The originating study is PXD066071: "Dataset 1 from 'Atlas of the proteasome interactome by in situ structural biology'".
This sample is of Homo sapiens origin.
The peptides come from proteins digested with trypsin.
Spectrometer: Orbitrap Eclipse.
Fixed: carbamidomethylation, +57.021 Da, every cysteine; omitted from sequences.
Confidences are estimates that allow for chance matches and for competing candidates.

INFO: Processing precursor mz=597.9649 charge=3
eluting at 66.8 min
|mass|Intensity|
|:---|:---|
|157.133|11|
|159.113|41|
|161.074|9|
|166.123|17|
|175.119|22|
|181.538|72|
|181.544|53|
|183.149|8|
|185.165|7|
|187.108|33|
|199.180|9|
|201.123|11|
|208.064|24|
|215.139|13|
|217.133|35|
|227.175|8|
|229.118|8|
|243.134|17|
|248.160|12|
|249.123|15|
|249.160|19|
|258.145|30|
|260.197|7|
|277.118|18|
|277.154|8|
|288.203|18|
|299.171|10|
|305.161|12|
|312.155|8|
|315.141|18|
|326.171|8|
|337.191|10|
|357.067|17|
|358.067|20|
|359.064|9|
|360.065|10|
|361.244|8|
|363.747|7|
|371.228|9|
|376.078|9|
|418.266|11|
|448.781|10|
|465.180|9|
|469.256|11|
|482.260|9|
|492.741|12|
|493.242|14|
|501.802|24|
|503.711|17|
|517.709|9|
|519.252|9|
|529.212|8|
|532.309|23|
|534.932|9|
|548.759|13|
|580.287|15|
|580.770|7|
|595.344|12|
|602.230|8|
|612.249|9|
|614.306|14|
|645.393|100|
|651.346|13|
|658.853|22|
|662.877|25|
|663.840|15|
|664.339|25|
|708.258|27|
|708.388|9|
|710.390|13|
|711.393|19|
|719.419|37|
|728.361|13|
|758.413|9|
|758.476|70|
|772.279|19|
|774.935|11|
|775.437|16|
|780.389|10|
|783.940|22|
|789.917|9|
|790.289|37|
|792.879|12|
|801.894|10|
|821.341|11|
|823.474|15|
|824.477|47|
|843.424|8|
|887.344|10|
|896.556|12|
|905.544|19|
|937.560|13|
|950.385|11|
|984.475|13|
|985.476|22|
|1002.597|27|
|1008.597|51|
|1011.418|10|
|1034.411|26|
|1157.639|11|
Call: FSFM(+15.99)TCPFILNAVTK - 0.99
Chemical formula: C83H126N18O22S2 | Monoisotopic mass: 1790.8736 Da | Protein match: Ubiquitin-protein ligase E3A (UBE3A, Q05086) | Precursor neutral mass: 1790.873 Da | Order not shown by the fragments: F1-M4, T5-C6, A12-V13, T14-K15
Fragment matches: 248.16 y2; 418.27 y4; 532.31 y5; 645.39 y6; 758.48 y7; 905.54 y8; 1002.60 y9; 501.80 y9^2; 529.21 b4; 790.29 b6; 887.34 b7; 1034.41 b8; 201.12 y4-NH3^2; 258.15 y5-NH3^2; 371.23 y7-NH3^2; 612.25 b5-H2O; 772.28 b6-H2O; 299.17 internal LNA